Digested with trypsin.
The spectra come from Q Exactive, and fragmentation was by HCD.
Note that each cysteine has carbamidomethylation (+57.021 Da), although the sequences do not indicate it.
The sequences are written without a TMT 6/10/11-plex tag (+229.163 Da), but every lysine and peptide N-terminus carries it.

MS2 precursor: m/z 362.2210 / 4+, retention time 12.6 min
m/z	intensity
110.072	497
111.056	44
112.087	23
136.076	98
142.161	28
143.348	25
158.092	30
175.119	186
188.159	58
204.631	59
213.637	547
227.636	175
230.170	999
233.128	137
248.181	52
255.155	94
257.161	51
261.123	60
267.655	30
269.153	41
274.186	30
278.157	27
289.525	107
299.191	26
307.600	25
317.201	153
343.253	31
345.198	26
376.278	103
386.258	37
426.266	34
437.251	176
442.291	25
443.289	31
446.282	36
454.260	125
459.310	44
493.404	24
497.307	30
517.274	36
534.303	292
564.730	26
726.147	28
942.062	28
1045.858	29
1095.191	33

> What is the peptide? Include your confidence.
SHTKPYVR, probability 0.99

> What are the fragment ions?
intact tag (230.170), imm H (110.072), y4 (534.303), y1 (175.119), y3 (437.251), b2^2+ (227.636), b1 (317.201), internal PY-CO (233.128), b2 (454.260), imm Y (136.076), internal PY (261.123), y2-NH3 (257.161), internal TK (459.310), b3-H2O^2+ (269.153), y4-NH3 (517.274), y5^2+ (446.282), a2 (426.266), y2 (274.186), y1-NH3 (158.092), y4^2+ (267.655), b3^2+ (278.157), imm R-NH3 (112.087)

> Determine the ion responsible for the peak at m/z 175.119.
m/z: 175.119 | Ion: y1 | Description: the last residue (R), charge 1+

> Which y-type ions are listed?
y1, y2, y3, y4 and y5.

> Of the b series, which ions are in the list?
b1, b2 and b3.